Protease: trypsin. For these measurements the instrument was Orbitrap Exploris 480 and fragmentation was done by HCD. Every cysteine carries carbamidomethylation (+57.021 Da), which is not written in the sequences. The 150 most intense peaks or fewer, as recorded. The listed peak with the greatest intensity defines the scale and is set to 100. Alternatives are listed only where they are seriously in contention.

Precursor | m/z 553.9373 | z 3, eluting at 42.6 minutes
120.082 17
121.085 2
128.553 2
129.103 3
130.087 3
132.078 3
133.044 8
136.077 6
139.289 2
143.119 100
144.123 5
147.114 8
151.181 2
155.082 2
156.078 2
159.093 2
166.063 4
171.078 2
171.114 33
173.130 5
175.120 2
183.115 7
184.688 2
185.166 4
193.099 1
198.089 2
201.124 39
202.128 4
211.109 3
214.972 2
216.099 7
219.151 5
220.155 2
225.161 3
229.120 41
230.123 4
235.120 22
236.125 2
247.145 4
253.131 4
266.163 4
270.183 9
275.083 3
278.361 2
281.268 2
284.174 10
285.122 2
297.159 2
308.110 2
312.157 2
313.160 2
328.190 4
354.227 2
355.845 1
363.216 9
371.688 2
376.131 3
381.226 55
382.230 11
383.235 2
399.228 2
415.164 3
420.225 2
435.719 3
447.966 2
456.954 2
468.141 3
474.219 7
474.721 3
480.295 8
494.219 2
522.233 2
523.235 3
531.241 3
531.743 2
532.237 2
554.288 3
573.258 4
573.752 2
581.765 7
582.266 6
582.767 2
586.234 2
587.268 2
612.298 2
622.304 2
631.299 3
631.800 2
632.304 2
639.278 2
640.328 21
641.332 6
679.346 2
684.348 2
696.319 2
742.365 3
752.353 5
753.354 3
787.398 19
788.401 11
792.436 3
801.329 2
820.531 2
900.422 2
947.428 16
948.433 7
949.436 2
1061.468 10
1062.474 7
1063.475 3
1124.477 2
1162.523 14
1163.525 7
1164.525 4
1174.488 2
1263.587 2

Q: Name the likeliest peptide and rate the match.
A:
- GIVEVTNCFCVPHK (99%)

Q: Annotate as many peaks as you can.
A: 143.12 a2 | 381.23 y3 | 229.12 internal VE | 201.12 internal VT | 171.11 b2 | 235.12 internal PH | 640.33 y5 | 787.40 y6 | 120.08 imm F | 947.43 y7 | 1162.52 y9 | 788.40 y6 13C | 382.23 y3 13C | 1061.47 y8 | 284.17 y2 | 270.18 b3 | 363.22 y3-H2O | 133.04 imm C(cam) | 480.30 y4 | 147.11 y1 | 216.10 internal TN | 1163.53 y9 13C | 183.12 internal VT-H2O | 948.43 y7 13C | 581.77 y9²⁺ | 1062.47 y8 13C | 474.22 y7²⁺ | 641.33 y5 13C | 582.27 y9²⁺ 13C | 173.13 internal VT-CO | 144.12 a2 13C | 1164.53 y9 13C2 | 202.13 internal VT 13C | 230.12 internal VE 13C | 328.19 internal VEV | 266.16 y2-H2O | 130.09 y1-NH3 | 1063.48 y8 13C2 | 211.11 internal VE-H2O | 376.13 internal TNC | 129.10 y1-H2O | 468.14 internal CFC | 275.08 internal NC | 531.24 y8²⁺ | 474.72 y7²⁺ 13C | 631.30 y10²⁺ | 312.16 y5-NH3²⁺ | 121.09 imm F 13C | 198.09 internal TN-H2O | 399.23 b4 | 949.44 y7 13C2 | 632.30 y10²⁺ 13C2 | 308.11 internal CF | 582.77 y9²⁺ 13C2 | 531.74 y8²⁺ 13C | 494.22 internal CVPH | 236.13 internal PH 13C | 631.80 y10²⁺ 13C | 383.24 y3 13C2

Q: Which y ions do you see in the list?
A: y1, y2, y3, y4, y5, y6, y7, y8, y9 and y10.

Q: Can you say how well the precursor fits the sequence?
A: Error -0.5 ppm vs. calculated m/z 553.9376.